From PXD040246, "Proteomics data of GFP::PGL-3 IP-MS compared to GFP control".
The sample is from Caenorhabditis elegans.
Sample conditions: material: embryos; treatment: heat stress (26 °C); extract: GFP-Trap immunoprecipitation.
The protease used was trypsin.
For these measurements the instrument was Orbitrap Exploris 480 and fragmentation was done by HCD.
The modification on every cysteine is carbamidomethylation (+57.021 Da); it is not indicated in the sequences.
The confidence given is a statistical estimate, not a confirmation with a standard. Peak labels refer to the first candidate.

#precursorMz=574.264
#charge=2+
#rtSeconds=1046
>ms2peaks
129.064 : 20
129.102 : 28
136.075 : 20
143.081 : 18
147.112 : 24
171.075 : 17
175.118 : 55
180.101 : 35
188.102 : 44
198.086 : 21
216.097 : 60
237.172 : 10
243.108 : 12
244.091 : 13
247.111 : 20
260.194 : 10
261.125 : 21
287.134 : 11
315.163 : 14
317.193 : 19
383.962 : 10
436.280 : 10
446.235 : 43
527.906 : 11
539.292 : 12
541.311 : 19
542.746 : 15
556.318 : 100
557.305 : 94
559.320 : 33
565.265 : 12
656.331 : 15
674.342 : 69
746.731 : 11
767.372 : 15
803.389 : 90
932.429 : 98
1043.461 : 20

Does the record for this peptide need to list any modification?
No reportable modification.

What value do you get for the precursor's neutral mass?
The expression (m/z − 1.00728) × 2 evaluates to 1146.513 Da.

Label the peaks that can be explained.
[(175.118, "y1 +R"), (317.193, "y3 +AA"), (446.235, "y4 +E"), (559.320, "y5 +I"), (674.342, "y6 +D"), (803.389, "y7 +E"), (932.429, "y8 +E"), (216.097, "b2 +NT"), (541.311, "y5-H2O"), (656.331, "y6-H2O"), (198.086, "b2-H2O"), (188.102, "a2"), (565.265, "prec-H2O^2"), (143.081, "int(AA)")]

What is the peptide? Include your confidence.
NTEEDIEAAR
Conf.: 0.99